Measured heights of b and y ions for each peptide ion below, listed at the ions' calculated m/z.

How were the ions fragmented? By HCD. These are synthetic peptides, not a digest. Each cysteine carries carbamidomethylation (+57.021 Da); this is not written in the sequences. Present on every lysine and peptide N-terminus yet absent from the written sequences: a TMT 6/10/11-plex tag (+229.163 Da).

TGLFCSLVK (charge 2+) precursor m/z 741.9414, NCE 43
331.218	37	b1
376.276	100	y1
388.239	73	b2
475.344	45	y2
501.323	72	b3
588.428	18	y3
648.392	36	b4
675.460	24	y4
808.422	25	b5
835.491	19	y5
895.455	38	b6
982.559	12	y6
1008.539	22	b7
1095.643	2	y7
1107.607	10	b8
1152.665	7	y8

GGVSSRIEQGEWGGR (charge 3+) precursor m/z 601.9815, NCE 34
175.119	25	y1
232.140	4	y2
287.192	3	b1
289.162	11	y3
387.227	28	b6(2+)
443.282	16	b3
475.241	48	y4
508.290	37	b8(2+)
530.314	12	b4
572.320	14	b9(2+)
600.830	12	b10(2+)
604.284	6	y5
617.346	8	b5
637.815	3	y11(2+)
661.305	29	y6
665.352	100	b11(2+)
681.331	6	y12(2+)
758.391	22	b12(2+)
759.376	11	y14(2+)
786.902	22	b13(2+)
789.364	24	y7
815.413	35	b14(2+)
918.406	16	y8
1031.490	11	y9

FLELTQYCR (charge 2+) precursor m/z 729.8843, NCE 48
175.119	64	y1
335.150	16	y2
377.239	100	b1
490.323	50	b2
498.213	7	y3
619.365	89	b3
626.271	4	y4
727.319	3	y5
732.449	21	b4
833.497	5	b5
840.403	5	y6
969.446	2	y7
1082.530	2	y8

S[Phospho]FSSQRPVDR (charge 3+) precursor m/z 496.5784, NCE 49
175.119	100	y1
243.637	5	y4(2+)
290.146	8	y2
321.688	1	y5(2+)
389.214	9	y3
397.169	5	b1
429.233	2	y7(2+)
472.749	4	y8(2+)
486.267	48	y4

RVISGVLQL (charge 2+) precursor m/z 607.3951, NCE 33
132.102	3	y1
260.160	14	y2
343.232	1	b4(2+)
371.742	3	b5(2+)
373.245	4	y3
386.271	2	b1
421.276	19	b6(2+)
477.819	43	b7(2+)
541.848	100	b8(2+)
742.477	2	b5
841.546	13	b6
954.630	18	b7
1082.688	2	b8

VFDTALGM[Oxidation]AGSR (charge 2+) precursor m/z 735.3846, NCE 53
175.119	90	y1
262.151	16	y2
319.172	21	y3
329.239	88	b1
390.210	44	y4
476.307	24	b2
591.334	100	b3
692.382	48	b4
763.419	36	b5
876.503	6	b6
933.524	5	b7

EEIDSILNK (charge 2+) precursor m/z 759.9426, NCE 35
359.213	53	b1
376.276	52	y1
488.255	77	b2
490.319	52	y2
601.339	27	b3
603.403	54	y3
716.366	100	b4
716.487	12	y4
803.398	36	b5
803.519	52	y5
916.482	29	b6
918.546	24	y6
1029.567	19	b7
1031.630	12	y7
1143.609	9	b8
1160.672	10	y8

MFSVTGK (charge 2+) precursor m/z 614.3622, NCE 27
361.211	100	b1
376.276	38	y1
433.297	31	y2
508.279	45	b2
534.345	69	y3
595.311	36	b3
633.413	30	y4
694.380	52	b4
720.445	59	y5
795.427	29	b5
852.449	9	b6
867.514	81	y6

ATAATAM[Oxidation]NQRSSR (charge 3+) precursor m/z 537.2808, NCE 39
175.119	63	y1
262.151	17	y2
301.207	29	b1
317.175	8	y5(2+)
349.183	35	y3
374.196	24	y6(2+)
402.255	22	b2
473.292	68	b3
544.329	100	b4
569.275	3	y10(2+)
604.794	3	y11(2+)
645.377	71	b5
655.318	3	y12(2+)
674.846	10	b11(2+)
716.414	36	b6
718.362	5	b12(2+)
747.386	3	y6

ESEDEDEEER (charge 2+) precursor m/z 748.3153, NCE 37
175.119	87	y1
304.162	67	y2
359.213	61	b1
433.204	43	y3
562.247	89	y4
575.287	30	b3
690.314	59	b4
806.316	54	y6
819.357	26	b5
934.384	100	b6
1063.427	61	b7
1137.418	35	y9
1192.469	50	b8

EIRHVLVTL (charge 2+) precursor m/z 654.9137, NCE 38
132.102	6	y1
233.150	24	y2
332.218	2	y3
359.213	13	b1
383.232	16	b4(2+)
419.269	6	y7(2+)
432.766	48	b5(2+)
472.297	4	b2
475.811	15	y8(2+)
489.308	100	b6(2+)
538.843	48	b7(2+)
589.366	29	b8(2+)
628.398	11	b3
765.457	2	b4
864.525	5	b5
950.615	15	y8
977.609	6	b6
1076.678	5	b7